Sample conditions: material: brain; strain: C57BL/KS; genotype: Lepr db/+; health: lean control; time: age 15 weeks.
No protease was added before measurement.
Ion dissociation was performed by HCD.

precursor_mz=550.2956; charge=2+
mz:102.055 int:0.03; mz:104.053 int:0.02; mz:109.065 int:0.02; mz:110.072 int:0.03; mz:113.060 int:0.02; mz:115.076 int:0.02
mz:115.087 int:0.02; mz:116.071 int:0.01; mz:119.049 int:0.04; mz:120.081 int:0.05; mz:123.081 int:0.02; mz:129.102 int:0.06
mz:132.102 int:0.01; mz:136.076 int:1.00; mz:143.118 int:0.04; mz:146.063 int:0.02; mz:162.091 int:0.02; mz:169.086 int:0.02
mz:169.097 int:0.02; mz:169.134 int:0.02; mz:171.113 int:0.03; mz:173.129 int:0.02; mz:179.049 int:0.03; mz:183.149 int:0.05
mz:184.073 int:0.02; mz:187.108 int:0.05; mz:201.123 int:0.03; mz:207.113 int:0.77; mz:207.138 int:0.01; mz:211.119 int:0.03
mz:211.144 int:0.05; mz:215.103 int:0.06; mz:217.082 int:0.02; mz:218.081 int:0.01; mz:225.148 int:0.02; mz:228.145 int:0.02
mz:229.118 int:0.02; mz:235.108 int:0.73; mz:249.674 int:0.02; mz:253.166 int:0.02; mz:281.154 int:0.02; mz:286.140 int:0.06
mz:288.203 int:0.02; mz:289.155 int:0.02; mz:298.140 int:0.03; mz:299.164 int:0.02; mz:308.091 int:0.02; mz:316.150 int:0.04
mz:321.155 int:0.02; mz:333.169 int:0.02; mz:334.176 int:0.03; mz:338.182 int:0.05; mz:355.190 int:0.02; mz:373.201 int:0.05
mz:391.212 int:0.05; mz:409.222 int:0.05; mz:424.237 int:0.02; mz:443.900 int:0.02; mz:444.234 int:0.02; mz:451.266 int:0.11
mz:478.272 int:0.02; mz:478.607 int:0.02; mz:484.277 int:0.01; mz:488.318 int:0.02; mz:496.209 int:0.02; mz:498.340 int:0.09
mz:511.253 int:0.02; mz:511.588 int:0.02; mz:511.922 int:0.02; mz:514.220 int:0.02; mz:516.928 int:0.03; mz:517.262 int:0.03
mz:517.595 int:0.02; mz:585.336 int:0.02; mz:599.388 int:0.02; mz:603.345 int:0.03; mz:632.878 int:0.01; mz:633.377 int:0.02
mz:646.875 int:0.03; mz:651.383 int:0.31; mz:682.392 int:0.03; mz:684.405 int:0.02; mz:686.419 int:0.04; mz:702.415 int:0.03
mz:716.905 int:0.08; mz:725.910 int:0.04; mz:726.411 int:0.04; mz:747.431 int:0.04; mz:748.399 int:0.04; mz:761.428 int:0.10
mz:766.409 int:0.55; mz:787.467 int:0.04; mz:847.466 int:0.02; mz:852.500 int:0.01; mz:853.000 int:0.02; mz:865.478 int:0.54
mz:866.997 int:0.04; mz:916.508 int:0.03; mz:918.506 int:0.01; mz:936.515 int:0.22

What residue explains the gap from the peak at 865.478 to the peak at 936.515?
The spacing of 71.037 matches alanine (A), whose residue mass is 71.037.

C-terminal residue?
The residue is tyrosine (Y).

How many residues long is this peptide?
9 residues in total.

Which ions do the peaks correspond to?
338.182 y2+, 451.266 y3+, 651.383 y5+, 766.409 y6+, 865.478 y7+, 936.515 y8+, 235.108 b2+, 334.176 b3+, 918.506 b8+, 321.155 y2-NH3+, 633.377 y5-H2O+, 748.399 y6-H2O+, 847.466 y7-H2O+, 424.237 y7-H2O++, 207.113 a2+, 143.118 int. AV-CO, 171.113 int. AV, 173.129 int. TV-CO, 187.108 int. VD-CO, 201.123 int. TV, 215.103 int. VD, 217.082 int. DT, 286.140 int. AVD, 298.140 int. VDT-H2O, 316.150 int. VDT, 136.076 imm(Y)

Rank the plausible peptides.
YAVDTVLRY - very high, 99%

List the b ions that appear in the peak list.
b2, b3 and b8.

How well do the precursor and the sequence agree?
That is an error of +5.2 ppm, since the calculated m/z is 550.2928.

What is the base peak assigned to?
The ion at m/z 136.076 is imm(Y), corresponding to the immonium ion of tyrosine.

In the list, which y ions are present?
y2, y3, y5, y6, y7 and y8.